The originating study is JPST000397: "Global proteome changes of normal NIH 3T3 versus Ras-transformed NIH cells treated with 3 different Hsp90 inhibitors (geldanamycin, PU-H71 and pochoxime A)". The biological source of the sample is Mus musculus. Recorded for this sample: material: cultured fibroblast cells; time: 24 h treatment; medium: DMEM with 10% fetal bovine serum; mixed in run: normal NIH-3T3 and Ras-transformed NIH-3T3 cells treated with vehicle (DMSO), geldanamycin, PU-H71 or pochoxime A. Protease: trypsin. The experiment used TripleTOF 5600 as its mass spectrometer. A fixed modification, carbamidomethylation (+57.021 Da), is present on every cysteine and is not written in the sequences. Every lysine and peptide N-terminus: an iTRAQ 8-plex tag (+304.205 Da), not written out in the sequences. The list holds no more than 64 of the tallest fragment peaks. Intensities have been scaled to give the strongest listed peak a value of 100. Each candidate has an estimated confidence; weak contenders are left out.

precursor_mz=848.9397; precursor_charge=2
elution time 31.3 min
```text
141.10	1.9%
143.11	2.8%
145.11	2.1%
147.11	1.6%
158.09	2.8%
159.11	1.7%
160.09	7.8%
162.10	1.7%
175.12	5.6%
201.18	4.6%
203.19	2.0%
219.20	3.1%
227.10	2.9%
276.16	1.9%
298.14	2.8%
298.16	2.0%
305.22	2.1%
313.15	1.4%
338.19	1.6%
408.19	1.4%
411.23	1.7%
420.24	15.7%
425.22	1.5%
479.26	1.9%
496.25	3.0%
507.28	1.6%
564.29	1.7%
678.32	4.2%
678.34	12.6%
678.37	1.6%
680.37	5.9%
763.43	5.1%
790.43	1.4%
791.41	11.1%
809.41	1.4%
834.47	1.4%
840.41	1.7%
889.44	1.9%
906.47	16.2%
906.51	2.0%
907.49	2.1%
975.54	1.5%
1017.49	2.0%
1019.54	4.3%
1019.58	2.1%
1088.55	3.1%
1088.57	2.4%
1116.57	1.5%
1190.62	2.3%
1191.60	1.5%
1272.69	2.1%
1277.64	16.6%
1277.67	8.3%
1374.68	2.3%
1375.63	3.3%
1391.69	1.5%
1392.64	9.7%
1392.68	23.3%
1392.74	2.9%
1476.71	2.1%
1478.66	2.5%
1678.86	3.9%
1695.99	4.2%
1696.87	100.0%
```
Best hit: DSGNIPEAIASYR
Match confidence: firm, 99%
Chemical formula: C66[13C]7H117N20[15N]O25; Calculated monoisotopic mass: 1695.8735 Da; Precursor error: -5.1 ppm; Matched intensity: 61%; Bond coverage: 11 of 12; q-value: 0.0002; From protein: UDP-N-acetylglucosamine--peptide N-acetylglucosaminyltransferase 110 kDa subunit (Ogt, Q8CGY8); Position in protein: 441-453; Species: Mus musculus; Stretches of unproven order: Y12-R13
Peak identities:
y(2) 338.19
y(3) 425.22
y(4) 496.25
y(6) 680.37
y(7) 809.41
y(8) 906.47
y(9) 1019.54
y(11) 1190.62
y(12) 1277.64
b(1) 420.24
b(2) 507.28
b(3) 564.29
b(4) 678.34
b(5) 791.41
b(8) 1088.55
b(10) 1272.69
y(1)-NH3 158.09
y(3)-NH3 408.19
y(8)-NH3 889.44
y(10)-NH3 1116.57
a(5) 763.43
prec-NH3(2+) 840.41
prec 1696.87
internal IPEA 411.23